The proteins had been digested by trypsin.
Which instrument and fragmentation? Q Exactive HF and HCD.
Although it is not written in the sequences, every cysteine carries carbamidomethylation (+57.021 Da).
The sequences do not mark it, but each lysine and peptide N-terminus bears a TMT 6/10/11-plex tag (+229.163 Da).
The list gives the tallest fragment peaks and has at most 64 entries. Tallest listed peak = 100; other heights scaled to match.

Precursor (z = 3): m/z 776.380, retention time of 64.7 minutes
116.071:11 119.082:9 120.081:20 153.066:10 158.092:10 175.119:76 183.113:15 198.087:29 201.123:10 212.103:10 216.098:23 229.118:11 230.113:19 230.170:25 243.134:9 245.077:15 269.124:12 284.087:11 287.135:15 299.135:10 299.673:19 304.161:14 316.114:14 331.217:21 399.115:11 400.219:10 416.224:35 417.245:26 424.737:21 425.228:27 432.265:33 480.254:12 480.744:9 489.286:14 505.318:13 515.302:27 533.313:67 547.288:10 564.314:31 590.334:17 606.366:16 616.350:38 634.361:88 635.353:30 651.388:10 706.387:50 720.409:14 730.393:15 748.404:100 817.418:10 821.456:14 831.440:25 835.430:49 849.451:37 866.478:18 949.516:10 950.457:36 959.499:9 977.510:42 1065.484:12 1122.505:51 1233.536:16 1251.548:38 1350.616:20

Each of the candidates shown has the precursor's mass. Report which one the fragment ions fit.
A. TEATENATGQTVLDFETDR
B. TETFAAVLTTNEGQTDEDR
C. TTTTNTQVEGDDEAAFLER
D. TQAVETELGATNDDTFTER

Selected: C, TTTTNTQVEGDDEAAFLER. Ion matches (b and y): 2 for A, 3 for B, 19 for C and 3 for D.

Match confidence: 99%
Interpreted peaks: 120.081 = imm(F), 158.092 = y1-NH3, 175.119 = y1, 198.087 = int. TN-H2O, 201.123 = int. VE-CO, 212.103 = int. TQ-H2O, 216.098 = int. TN, 229.118 = int. VE, 230.113 = int. TQ, 230.170 = tag ion, 243.134 = int. LE, 245.077 = int. DE, 287.135 = y2-NH3, 304.161 = y2, 316.114 = int. DEA, 331.217 = b1, 400.219 = y3-NH3, 417.245 = y3, 432.265 = b2, 505.318 = a3, 515.302 = b3-H2O, 533.313 = b3, 547.288 = y4-NH3, 564.314 = y4, 606.366 = a4, 616.350 = b4-H2O, 634.361 = b4, 635.353 = y5, 706.387 = y6, 720.409 = a5, 730.393 = b5-H2O, 748.404 = b5, 817.418 = y7-H2O, 821.456 = a6, 831.440 = b6-H2O, 835.430 = y7, 849.451 = b6, 949.516 = a7, 950.457 = y8, 959.499 = b7-H2O, 977.510 = b7, 1065.484 = y9, 1122.505 = y10, 1233.536 = y11-H2O, 1251.548 = y11, 1350.616 = y12